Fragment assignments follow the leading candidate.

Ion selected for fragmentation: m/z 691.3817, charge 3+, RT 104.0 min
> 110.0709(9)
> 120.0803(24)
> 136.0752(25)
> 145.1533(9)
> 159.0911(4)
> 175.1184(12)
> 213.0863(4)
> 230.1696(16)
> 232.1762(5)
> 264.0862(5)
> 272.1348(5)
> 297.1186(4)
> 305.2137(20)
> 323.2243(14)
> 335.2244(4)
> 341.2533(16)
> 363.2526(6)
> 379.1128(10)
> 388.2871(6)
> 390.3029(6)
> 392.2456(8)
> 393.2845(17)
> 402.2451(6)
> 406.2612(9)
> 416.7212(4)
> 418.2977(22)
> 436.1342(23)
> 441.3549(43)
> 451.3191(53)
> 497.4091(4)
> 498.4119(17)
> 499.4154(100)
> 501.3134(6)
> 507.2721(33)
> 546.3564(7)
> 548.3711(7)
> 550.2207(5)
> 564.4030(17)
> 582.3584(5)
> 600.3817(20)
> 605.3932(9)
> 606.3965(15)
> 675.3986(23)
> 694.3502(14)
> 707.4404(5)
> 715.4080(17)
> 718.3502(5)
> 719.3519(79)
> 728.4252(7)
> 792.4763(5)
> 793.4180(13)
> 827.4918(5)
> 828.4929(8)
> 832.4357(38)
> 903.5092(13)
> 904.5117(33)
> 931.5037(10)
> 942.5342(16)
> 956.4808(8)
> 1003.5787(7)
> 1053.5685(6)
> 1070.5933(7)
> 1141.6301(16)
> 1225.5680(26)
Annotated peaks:
m/z 719.3519: b4
m/z 832.4357: b5
m/z 507.2721: b2
m/z 305.2137: tag ion
m/z 600.3817: y5
m/z 715.4080: y6
m/z 942.5342: y8
m/z 1141.6301: y10
m/z 903.5092: a6
m/z 175.1184: y1
m/z 931.5037: b6
m/z 828.4929: y7
m/z 392.2456: b1
m/z 1070.5933: y9
m/z 501.3134: y4
m/z 1053.5685: y9-NH3
m/z 402.2451: y3
m/z 272.1348: y2-NH3
Proposed sequence: (tmtpro)-SDPDLVAQNIDVVLNR - 0.99
Modifications: a TMTpro tag on the N-terminus
Molecular formula: C83[13C]7H151N23[15N]2O30
Theoretical neutral mass: 2071.1234 Da
Share of listed intensity explained: 32%
Cleavages seen: 13 of 15
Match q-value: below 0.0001
Protein: Nuclear RNA export factor 1 (Nxf1, Q99JX7)
Location: 233-248
Protein's organism: Mus musculus

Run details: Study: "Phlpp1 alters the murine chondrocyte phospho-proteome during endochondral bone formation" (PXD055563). Origin (species): Mus musculus. Experimental condition: material: chondrocytes; extract: total protein (unenriched); fraction: 09. The protein sample was treated with trypsin for digestion. Instrument for these spectra: Orbitrap Fusion Lumos.